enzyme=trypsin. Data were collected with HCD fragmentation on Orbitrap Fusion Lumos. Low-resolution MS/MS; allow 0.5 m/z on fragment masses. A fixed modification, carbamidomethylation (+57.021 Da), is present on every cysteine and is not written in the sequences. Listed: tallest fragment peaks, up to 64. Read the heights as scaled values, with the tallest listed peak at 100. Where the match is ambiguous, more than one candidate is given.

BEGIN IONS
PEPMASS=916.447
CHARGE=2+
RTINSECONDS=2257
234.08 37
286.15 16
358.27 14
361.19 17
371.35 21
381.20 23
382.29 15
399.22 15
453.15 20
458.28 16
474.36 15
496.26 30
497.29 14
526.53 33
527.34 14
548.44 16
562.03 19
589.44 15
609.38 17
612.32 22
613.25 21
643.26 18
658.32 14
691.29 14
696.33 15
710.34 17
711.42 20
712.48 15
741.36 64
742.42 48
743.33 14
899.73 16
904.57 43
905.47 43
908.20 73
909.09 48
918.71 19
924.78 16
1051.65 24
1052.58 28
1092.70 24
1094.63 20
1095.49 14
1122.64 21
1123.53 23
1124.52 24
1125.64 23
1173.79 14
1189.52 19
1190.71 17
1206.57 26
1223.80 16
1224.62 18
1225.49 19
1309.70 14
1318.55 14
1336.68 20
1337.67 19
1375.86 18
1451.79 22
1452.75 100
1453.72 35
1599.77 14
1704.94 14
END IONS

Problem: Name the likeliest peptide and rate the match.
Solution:
1. RAETPADYFATLDFSK 0.99

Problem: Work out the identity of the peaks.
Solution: 234.08: y2; 381.20: y3; 458.28: b4; 496.26: y4; 526.53: b9 2+; 562.03: b10 2+; 609.38: y5 or b6-NH3; 612.32: b11 2+; 710.34: y6; 741.36: b7; 904.57: b8; 1051.65: b9; 1122.64: b10; 1189.52: y10-NH3; 1190.71: y10-NH3 isotope; 1206.57: y10; 1318.55: b12-H2O; 1336.68: b12; 1337.67: b12 isotope; 1451.79: b13

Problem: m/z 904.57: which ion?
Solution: The peak at m/z 904.57 belongs to b8, i.e. the first 8 residues (RAETPADY), charge 1+.

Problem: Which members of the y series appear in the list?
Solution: y2, y3, y4, y6 and y10.

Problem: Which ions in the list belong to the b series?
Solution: b4, b7, b8, b9, b10, b11, b12 and b13.